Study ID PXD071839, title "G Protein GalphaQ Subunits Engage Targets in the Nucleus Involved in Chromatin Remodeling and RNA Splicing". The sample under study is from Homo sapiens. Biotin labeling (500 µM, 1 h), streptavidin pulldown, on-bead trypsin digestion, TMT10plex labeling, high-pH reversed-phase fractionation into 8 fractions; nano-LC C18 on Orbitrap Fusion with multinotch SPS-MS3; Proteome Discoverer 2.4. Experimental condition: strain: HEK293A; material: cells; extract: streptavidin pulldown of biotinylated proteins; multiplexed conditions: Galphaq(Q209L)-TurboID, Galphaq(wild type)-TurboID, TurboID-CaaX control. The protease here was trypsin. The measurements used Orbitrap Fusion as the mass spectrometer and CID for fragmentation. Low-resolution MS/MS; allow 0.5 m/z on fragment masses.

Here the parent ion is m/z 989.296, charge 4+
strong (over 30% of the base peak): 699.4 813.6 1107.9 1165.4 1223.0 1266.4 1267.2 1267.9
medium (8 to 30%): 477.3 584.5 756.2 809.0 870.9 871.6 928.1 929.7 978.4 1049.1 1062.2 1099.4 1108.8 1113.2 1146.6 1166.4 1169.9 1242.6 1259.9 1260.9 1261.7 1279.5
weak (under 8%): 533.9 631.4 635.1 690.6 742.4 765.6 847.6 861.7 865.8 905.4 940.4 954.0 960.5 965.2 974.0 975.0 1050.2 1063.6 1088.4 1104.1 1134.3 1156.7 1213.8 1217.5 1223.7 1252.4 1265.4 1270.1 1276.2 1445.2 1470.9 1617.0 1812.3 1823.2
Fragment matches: 631.4 y_5, 847.6 y_7, 765.6 y_10 2+, 1617.0 y_11, 809.0 y_11 2+, 865.8 y_12 2+, 929.7 y_13 2+, 1107.9 y_16 2+, 1165.4 y_17 2+, 1223.0 y_18 2+, 1279.5 y_19 2+, 477.3 b_3 2+, 533.9 b_4 2+, 584.5 b_5 2+, 635.1 b_6 2+, 699.4 b_7 2+, 756.2 b_8 2+, 813.6 b_9 2+, 870.9 b_10 2+, 928.1 b_11 2+, 1049.1 b_13 2+, 1113.2 b_14 2+, 1169.9 b_15 2+, 1146.6 b_22 3+, 1260.9 b_25 3+, 742.4 y_6-H2O, 1104.1 b_14-H2O 2+
Proposed peptides:
1. (+304.21)-SK(+304.21)ELTTEIDN(+0.98)NIEQISSYK(+304.21)SEITELR (likely)
2. (+304.21)-SK(+304.21)ELTTEIDNN(+0.98)IEQISSYK(+304.21)SEITELR (long shot)
Same sequence; the site is what is uncertain.
Measured neutral mass: 3953.155 Da